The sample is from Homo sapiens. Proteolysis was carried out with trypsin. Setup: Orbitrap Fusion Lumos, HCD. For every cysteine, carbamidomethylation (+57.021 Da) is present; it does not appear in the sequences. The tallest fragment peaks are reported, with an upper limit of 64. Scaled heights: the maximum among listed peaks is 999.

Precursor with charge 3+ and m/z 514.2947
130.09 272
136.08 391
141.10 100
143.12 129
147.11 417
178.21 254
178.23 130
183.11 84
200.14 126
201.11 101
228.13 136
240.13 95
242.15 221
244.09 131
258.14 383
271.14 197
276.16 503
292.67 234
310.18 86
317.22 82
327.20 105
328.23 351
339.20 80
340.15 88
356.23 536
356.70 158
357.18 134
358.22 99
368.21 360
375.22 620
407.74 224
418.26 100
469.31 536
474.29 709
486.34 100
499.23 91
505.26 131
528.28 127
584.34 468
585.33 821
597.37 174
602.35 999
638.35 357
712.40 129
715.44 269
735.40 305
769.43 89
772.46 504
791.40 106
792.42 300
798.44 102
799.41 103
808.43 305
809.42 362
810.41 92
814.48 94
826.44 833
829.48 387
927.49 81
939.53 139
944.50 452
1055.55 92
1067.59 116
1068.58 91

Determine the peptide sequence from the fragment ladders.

At charge 3+, a precursor m/z of 514.2947 gives a neutral mass of 1539.862 Da.

y ladder from the C-terminus, baseline water + proton = 19.018:
y1 147.11: +128.09 = K
y2 276.16: +129.05 = E
y3 375.22: +99.06 = V
y4 474.29: +99.07 = V
y5 602.35: +128.06 = Q
y6 715.44: +113.09 = L/I
y7 772.46: +57.02 = G
y8 829.48: +57.02 = G
y9 944.50: +115.02 = D
Step from the last y ion to MH+: 596.37 = unidentified residues

b series, N-terminal end first, starting from the mass of a proton (1.007):
b? 356.23: +355.22 = unidentified residues
b? 469.31: +113.08 = L/I
b? 597.37: +128.06 = Q
b? 712.40: +115.03 = D
b? 769.43: +57.03 = G
b? 826.44: +57.01 = G
b? 939.53: +113.09 = L/I
b? 1067.59: +128.06 = Q

The steps fix (355.22 Da)LQDGGLQVVEK, where a mass stands for residues that they leave open. Any L could be I.

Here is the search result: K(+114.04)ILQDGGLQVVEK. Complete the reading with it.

The gap of 355.22 is K(+114.04)I, calculated 355.222.
Total: 1539.862 Da calculated, 1539.862 Da from the precursor.

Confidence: 99%
Peak assignments: y1-NH3 (130.09), y1 (147.11), QV-CO internal (200.14), QV internal (228.13), LQ internal (242.15), QD internal (244.09), y2-H2O (258.14), y2 (276.16), y5-H2O(2+) (292.67), QVV internal (327.20), a2 (328.23), b2-NH3 (339.20), b2 (356.23), b5(2+) (356.70), LQD internal (357.18), y6(2+) (358.22), y3 (375.22), b3 (469.31), y4 (474.29), y5-H2O (584.34), y5-NH3 (585.33), b4 (597.37), y5 (602.35), b5 (712.40), y6 (715.44), b6 (769.43), y7 (772.46), a7 (798.44), b7-H2O (808.43), b7-NH3 (809.42), b7 (826.44), y8 (829.48), b8 (939.53), y9 (944.50), b9 (1067.59)